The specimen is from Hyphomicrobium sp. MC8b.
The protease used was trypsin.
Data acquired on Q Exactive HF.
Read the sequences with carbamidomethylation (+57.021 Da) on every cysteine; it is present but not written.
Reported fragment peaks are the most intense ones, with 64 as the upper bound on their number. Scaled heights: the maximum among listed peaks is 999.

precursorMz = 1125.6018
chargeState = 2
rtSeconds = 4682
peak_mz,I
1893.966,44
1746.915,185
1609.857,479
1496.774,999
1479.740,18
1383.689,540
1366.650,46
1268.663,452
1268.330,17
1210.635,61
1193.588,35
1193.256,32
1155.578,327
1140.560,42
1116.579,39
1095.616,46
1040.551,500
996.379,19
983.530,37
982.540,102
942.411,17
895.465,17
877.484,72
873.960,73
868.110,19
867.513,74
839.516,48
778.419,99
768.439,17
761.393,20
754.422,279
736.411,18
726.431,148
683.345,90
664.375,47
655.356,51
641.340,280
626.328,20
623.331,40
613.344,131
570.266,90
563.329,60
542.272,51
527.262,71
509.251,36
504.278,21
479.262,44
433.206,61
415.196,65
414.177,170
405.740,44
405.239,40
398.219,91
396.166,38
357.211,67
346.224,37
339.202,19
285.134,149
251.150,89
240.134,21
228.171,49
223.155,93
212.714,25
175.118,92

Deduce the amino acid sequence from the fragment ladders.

Precursor record: m/z 1125.6018 | charge 2+ | neutral mass 2249.189 Da.

Reading the y ions from the C-terminus, with water plus a proton (19.018) as the start:
y1 175.118: +156.100 = R
y(n) 563.329: +388.211 = a gap (residues unknown)
y(n) 664.375: +101.046 = T
y(n) 778.419: +114.044 = N
y(n) 877.484: +99.065 = V
y(n) 1040.551: +163.067 = Y
y(n) 1155.578: +115.027 = D
y(n) 1268.663: +113.085 = L/I
y(n) 1383.689: +115.026 = D
y(n) 1496.774: +113.085 = L/I
y(n) 1609.857: +113.083 = L/I
y(n) 1746.915: +137.058 = H
y(n) 1893.966: +147.051 = F
Step from the last y ion to MH+: 356.23 = a gap (residues unknown)

Starting from a proton (1.007), the b series reads from the N-terminus:
b2 228.171: +227.164 = maybe K + V; order not shown
b3 357.211: +129.040 = E
b4 504.278: +147.067 = F
b5 641.340: +137.062 = H
b6 754.422: +113.082 = L/I
b7 867.513: +113.091 = L/I
b8 982.540: +115.027 = D
b9 1095.616: +113.076 = L/I
b10 1210.635: +115.019 = D

Sequence with mass gaps: (227.164 Da)EFHLLDLDYVNT(388.211 Da)R. L is written for L/I.

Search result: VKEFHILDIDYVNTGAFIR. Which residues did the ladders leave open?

VK accounts for the 227.164 gap (calc. 227.163).
GAFI accounts for the 388.211 gap (calc. 388.211).
Calculated mass 2249.184 Da; observed 2249.189 Da.

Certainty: 0.99
Marked peaks: 175.118 = y1+, 223.155 = HI-CO internal, 228.171 = b2+, 251.150 = HI internal, 285.134 = FH internal, 339.202 = b3-H2O+, 357.211 = b3+, 396.166 = EFH-H2O internal, 398.219 = FHI internal, 414.177 = EFH internal, 479.262 = HILD internal, 504.278 = b4+, 527.262 = EFHI internal, 542.272 = KEFH internal, 563.329 = y5+, 613.344 = a5+, 623.331 = b5-H2O+, 626.328 = y11-NH3++, 641.340 = b5+, 664.375 = y6+, 683.345 = y12-H2O++, 726.431 = a6+, 736.411 = b6-H2O+, 754.422 = b6+, 761.393 = y7-NH3+, 778.419 = y7+, 839.516 = a7+, 867.513 = b7+, 873.960 = y15++, 877.484 = y8+, 982.540 = b8+, 1040.551 = y9+, 1095.616 = b9+, 1116.579 = p-H2O++, 1155.578 = y10+, 1210.635 = b10+, 1268.663 = y11+, 1366.650 = y12-NH3+, 1383.689 = y12+, 1479.740 = y13-NH3+, 1496.774 = y13+, 1609.857 = y14+, 1746.915 = y15+, 1893.966 = y16+